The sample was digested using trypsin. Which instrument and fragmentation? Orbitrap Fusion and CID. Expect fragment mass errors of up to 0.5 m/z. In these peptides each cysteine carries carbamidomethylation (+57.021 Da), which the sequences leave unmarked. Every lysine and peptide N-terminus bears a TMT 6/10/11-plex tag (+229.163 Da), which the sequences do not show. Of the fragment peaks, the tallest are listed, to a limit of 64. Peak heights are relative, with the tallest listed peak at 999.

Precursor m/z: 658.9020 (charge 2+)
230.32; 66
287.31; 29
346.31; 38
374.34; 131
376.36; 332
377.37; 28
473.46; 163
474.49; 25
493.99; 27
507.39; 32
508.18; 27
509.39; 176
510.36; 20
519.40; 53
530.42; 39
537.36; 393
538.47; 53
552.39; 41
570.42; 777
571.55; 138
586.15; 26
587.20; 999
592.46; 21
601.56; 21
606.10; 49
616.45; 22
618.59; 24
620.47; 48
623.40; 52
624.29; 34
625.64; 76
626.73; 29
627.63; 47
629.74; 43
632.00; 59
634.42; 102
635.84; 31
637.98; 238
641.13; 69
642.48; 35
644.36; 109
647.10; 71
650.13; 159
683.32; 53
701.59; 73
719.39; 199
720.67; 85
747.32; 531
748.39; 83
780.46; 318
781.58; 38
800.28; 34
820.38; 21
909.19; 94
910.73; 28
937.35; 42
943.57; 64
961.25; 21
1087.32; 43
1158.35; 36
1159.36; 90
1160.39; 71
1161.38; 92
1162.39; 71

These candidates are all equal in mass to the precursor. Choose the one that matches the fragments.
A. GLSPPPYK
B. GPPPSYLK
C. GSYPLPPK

The answer is C.

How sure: near certain
Peaks accounted for: 570.42: y3, 747.32: b5, 537.36: b3, 376.36: y1, 780.46: y5, 509.39: a3, 473.46: y2, 650.13: p-H2O^2+, 571.55: y3 13C, 374.34: b2, 634.42: b4, 748.39: b5 13C, 943.57: y6, 519.40: b3-H2O, 538.47: b3 13C, 552.39: y3-H2O, 781.58: y5 13C, 346.31: a2, 287.31: b1, 377.37: y1 13C, 474.49: y2 13C, 616.45: b4-H2O